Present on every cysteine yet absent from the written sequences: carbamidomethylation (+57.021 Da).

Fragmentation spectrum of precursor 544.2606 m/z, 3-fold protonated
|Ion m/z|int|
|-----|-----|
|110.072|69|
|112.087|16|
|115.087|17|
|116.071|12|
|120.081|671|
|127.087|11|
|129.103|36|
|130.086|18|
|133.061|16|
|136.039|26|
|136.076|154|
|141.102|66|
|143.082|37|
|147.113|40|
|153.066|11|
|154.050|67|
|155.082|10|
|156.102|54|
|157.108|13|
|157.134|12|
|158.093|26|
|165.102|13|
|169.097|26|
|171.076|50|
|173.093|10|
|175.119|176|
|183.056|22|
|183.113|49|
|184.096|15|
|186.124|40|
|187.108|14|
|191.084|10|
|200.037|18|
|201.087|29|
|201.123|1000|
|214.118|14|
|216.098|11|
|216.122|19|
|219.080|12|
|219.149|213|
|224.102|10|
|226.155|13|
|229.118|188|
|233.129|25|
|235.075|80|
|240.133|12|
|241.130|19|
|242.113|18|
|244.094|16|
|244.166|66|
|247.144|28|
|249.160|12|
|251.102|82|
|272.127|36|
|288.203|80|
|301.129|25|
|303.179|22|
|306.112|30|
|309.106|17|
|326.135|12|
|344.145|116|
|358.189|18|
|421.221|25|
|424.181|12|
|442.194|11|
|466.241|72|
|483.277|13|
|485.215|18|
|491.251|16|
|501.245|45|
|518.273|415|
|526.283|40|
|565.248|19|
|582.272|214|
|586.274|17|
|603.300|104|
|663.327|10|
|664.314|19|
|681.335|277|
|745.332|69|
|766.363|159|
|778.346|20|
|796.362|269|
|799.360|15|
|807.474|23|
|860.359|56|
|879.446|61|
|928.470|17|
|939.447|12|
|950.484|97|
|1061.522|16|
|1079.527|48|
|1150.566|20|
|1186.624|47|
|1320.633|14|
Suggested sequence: FVSM[+15.9949]AEAIYHYQR
Est. probability: 99%
Alternative assignments: none
PTMs: oxidation on M4; Theoretical neutral mass: 1629.7610 Da; Error: -0.6 ppm; Matched intensity: 33%; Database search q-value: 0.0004; Measured neutral mass: 1629.760 Da; Order not fixed by the main ion series: F1-V2, S3-M4
Annotated peaks:
- 175.119: y1
- 303.179: y2
- 466.241: y3
- 603.300: y4
- 766.363: y5
- 879.446: y6
- 950.484: y7
- 1079.527: y8
- 1150.566: y9
- 247.144: b2
- 157.108: y1-H2O
- 158.093: y1-NH3
- 586.274: y4-NH3
- 1061.522: y8-H2O
- 1320.633: y11-CH4SO
- 219.149: a2
- 272.127: int AEA
- 306.112: int SM[+15.9949]A
- 110.072: imm H
- 112.087: imm R-NH3
- 120.081: imm F
- 136.076: imm Y

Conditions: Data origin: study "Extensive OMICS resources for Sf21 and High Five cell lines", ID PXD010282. The study's record names Spodoptera frugiperda and Trichoplusia ni. The sample: strain: Sf21; material: cells; extract: tryptic peptides, high pH reversed-phase prefractionated; method: MaxQuant Andromeda peak list, HCD FTMS. Protease for the digest: trypsin. Fragment peaks have been charge-reduced to 1+ wherever their charge could be determined.